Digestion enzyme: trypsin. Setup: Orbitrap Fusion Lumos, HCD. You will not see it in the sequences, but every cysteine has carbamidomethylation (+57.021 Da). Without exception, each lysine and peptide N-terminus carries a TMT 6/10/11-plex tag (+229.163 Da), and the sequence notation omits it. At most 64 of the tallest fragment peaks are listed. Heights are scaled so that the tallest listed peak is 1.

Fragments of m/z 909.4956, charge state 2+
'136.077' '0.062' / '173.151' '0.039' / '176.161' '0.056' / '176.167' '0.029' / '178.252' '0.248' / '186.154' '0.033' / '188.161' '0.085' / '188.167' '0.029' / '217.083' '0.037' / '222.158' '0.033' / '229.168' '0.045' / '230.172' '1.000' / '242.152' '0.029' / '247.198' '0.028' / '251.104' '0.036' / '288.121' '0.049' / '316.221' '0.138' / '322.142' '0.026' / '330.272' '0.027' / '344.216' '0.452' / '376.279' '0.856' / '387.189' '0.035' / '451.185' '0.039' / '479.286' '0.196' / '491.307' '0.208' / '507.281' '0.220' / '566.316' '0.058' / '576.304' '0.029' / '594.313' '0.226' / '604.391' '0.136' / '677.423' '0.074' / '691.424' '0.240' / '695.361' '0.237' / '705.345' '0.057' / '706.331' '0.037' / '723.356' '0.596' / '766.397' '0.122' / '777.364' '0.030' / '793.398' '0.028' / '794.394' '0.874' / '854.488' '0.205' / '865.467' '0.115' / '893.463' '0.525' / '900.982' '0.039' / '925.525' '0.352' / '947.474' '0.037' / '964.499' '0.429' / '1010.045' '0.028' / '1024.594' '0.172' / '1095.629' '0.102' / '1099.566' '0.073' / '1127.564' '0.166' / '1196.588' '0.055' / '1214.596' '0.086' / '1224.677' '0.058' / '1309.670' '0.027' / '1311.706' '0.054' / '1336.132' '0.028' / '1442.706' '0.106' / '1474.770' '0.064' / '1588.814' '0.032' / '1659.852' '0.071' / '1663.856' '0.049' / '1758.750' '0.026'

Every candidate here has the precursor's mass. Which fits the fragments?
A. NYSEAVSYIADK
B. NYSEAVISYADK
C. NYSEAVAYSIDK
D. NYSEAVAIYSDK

Answer: C, NYSEAVAYSIDK. Counting the matched b and y ions gives 15 for A, 15 for B, 21 for C and 17 for D.

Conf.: secure
Fragment annotation: 136.08 imm Y, 217.08 internal SE, 230.17 tag ion, 242.15 internal AVA, 251.10 internal YS, 288.12 internal SEA, 316.22 a1, 322.14 internal AYS, 344.22 b1, 376.28 y1, 387.19 internal SEAV, 451.19 internal YSEA, 479.29 a2, 491.31 y2, 507.28 b2, 566.32 a3, 576.30 b3-H2O, 594.31 b3, 604.39 y3, 691.42 y4, 695.36 a4, 705.35 b4-H2O, 706.33 b4-NH3, 723.36 b4, 766.40 a5, 777.36 b5-NH3, 794.39 b5, 854.49 y5, 865.47 a6, 893.46 b6, 900.98 parent-NH3 2+, 925.53 y6, 947.47 b7-NH3, 964.50 b7, 1024.59 y7, 1095.63 y8, 1099.57 a8, 1127.56 b8, 1196.59 b9-H2O, 1214.60 b9, 1224.68 y9, 1309.67 b10-H2O, 1311.71 y10, 1442.71 b11, 1474.77 y11